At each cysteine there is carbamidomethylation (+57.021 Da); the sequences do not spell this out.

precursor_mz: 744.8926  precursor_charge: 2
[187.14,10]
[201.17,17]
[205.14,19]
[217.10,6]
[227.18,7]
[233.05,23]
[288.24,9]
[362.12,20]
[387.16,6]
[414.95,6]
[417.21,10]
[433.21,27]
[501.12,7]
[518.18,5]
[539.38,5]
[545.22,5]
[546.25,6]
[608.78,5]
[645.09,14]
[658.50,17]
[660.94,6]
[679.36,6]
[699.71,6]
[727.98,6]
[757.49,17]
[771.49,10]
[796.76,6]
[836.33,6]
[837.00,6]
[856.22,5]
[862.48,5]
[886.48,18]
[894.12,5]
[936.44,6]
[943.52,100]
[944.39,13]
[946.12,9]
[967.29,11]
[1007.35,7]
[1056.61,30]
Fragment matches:
* 288.24 = y2 +LR
* 417.21 = y3 +E
* 545.22 = y4 +Q
* 658.50 = y5 +L
* 757.49 = y6 +V
* 886.48 = y7 +E
* 943.52 = y8 +G
* 1056.61 = y9 +I
* 233.05 = b2 +TM
* 362.12 = b3 +E
* 433.21 = b4 +A
* 546.25 = b5 +I
* 205.14 = a2
* 518.18 = a5
Top candidate: TMEAIGEVLQELR
Assignment confidence: 99%
PTMs: none | Chemical formula: C63H109N17O22S | Calculated monoisotopic mass: 1487.7654 Da | Backbone bonds with an ion: 10 of 12 | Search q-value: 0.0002 | Protein match: Required for excision 1-B domain-containing protein (Rex1bd, Q9CYZ6) | Protein's organism: Mus musculus | Precursor neutral mass: 1487.771 Da

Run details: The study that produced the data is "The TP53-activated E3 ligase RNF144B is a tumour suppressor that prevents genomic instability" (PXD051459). The specimen is from Mus musculus. Conditions of this sample: material: oncogene-expressing (E1A, HRas G12V) mouse embryonic fibroblasts; genotype: control shRNA (Renilla); medium: DMEM with 10% FBS. Digestion protease: trypsin. Note that the data were acquired on Orbitrap Eclipse with HCD fragmentation. The fragment scans are low resolution (about ±0.5 m/z).